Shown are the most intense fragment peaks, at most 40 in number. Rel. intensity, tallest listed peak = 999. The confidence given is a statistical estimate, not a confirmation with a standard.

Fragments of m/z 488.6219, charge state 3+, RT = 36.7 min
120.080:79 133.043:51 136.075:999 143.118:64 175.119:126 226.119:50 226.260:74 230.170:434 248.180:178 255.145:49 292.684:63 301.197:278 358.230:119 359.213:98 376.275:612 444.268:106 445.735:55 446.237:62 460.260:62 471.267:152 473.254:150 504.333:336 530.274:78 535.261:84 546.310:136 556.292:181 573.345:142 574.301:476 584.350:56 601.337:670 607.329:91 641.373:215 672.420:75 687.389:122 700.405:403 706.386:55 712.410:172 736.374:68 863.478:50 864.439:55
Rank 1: [TMT6plex]-EEIVYPQK[TMT6plex]
Match confidence: 0.98
Modifications: a TMT 6/10/11-plex tag on the N-terminus and a TMT 6/10/11-plex tag on K8 | Explained intensity: 57%
Annotated peaks:
mz,ion
136.08,immonium Y
226.12,int(PQ)
230.17,whole tag
292.68,y3-NH3++
301.20,y3++
359.21,b1+
376.28,y1+
460.26,a2+
504.33,y2+
573.35,a3+
601.34,b3+
700.41,b4+
863.48,b5+

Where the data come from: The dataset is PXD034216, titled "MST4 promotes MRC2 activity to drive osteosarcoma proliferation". The sample material stems from Homo sapiens. Protease used: trypsin. Acquisition details: instrument Orbitrap Fusion, fragmentation HCD.